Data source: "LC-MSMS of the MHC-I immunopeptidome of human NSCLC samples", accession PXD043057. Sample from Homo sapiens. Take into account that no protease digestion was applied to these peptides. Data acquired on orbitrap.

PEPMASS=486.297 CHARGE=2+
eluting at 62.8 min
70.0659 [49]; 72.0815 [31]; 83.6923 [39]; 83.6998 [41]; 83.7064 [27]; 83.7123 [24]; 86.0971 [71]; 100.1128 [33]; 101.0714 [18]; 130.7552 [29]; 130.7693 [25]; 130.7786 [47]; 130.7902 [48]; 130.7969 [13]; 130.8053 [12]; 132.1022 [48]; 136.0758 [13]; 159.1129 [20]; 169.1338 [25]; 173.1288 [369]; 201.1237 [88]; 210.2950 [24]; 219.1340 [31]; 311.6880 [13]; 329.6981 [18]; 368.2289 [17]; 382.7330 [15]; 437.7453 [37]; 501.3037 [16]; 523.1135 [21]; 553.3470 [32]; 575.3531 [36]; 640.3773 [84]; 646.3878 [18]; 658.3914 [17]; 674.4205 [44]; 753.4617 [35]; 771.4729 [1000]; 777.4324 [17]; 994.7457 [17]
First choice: TVPVRLSSL (99%)
Modifications: none
Elemental formula: C43H78N12O13
Theoretical neutral mass: 970.5811 Da
Share of listed intensity explained: 76%
Backbone bonds with an ion: 6 of 8
Organism: Homo sapiens
Assignments:
771.4729: y7
173.1288: a2
201.1237: b2
640.3773: internal PVRLSS
86.0971: immonium L/I
70.0659: immonium P
132.1022: y1
674.4205: y6
575.3531: y5
753.4617: b7
553.3470: b5
219.1340: y2
72.0815: immonium V
368.2289: b7-18^2